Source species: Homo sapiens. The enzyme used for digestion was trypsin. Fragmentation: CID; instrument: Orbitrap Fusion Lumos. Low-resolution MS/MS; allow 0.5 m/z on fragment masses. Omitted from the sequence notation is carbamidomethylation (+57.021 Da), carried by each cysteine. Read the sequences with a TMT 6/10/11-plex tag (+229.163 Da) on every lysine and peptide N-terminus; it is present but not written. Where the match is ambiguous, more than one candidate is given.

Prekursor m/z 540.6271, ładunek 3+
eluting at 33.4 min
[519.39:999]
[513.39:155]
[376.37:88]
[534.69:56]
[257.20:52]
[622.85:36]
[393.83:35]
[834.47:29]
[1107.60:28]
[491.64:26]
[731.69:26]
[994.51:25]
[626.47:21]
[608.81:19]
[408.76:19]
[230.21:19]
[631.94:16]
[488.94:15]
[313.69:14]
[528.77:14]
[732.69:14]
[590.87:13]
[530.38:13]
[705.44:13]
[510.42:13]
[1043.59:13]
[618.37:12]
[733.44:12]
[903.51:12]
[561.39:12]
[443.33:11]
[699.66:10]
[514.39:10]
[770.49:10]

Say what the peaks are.
y1+ +K 376.37 | y2+ +H 513.39 | y2++ 257.20 | y3+ +L 626.47 | y4++ +C 393.83 | b3+ +ALM[Oxidation] 561.39 | b5+ +GS 705.44 | b6+ +E 834.47 | b7+ +C 994.51 | b8+ +L 1107.60 | b9++ +H 622.85 | p-H2O+++ 534.69 | y2+ M+1 514.39

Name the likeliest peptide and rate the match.
ALM[Oxidation]GSECLHK
Match probability: 99%

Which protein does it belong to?
Rap1 GTPase-GDP dissociation stimulator 1 (RAP1GDS1, P52306), residues 561 to 570.